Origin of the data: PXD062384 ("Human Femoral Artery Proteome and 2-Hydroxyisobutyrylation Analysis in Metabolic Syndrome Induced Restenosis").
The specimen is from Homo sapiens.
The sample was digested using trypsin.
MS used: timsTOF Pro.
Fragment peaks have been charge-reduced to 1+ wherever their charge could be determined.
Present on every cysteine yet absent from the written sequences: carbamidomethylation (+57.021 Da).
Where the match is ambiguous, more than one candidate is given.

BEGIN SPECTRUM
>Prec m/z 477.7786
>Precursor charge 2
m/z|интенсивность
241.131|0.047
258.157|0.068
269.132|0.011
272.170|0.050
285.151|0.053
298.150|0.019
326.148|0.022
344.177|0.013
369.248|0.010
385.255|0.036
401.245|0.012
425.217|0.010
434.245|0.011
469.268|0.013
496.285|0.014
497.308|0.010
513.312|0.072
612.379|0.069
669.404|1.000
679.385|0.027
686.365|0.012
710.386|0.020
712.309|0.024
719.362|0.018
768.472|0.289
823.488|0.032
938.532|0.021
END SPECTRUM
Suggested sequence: WVGVQLPR
Match confidence: 0.99
Calculated mass: 953.5447 Da; Precursor mass error: -2.1 ppm; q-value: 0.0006; Source protein: Tenascin (TNC, P24821); Organism: Homo sapiens; Measured neutral mass: 953.543 Da; Specificity: one end was not made by the enzyme; Stretches of unproven order: P7-R8
Labelled peaks: y(6) (669.404), y(7) (768.472), y(4) (513.312), y(5) (612.379), a(2) (258.157), y(2) (272.170), y(3) (385.255), y(4)-NH3 (496.285), precursor-NH3^2+ (469.268)